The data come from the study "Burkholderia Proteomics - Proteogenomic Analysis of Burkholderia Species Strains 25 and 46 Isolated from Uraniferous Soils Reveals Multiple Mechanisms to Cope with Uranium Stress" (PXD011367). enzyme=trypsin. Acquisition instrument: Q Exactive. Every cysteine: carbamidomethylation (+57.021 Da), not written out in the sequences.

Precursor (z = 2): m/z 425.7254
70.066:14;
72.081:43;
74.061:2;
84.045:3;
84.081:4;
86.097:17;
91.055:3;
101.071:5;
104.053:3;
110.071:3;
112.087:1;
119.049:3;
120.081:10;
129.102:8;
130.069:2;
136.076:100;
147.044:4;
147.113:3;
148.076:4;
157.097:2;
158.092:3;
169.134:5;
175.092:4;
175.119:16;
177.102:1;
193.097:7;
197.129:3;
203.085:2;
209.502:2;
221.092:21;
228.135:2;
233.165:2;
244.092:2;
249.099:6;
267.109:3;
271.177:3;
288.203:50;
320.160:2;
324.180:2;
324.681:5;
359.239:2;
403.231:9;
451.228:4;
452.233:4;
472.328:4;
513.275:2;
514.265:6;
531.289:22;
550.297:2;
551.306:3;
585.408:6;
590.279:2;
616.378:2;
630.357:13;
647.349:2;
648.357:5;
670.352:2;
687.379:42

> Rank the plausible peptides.
YGVQDLR - 99%

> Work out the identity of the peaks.
72.081 imm V
84.045 imm Q-NH3
86.097 imm L/I
101.071 imm Q
112.087 imm R-NH3
129.102 GV-CO internal
136.076 imm Y
157.097 GV internal
158.092 y(1)-NH3
175.119 y(1)
193.097 a(2)
221.092 b(2)
228.135 VQ internal
244.092 QD internal
271.177 y(2)-NH3
288.203 y(2)
320.160 b(3)
403.231 y(3)
513.275 y(4)-H2O
514.265 y(4)-NH3
531.289 y(4)
630.357 y(5)
670.352 y(6)-NH3
687.379 y(6)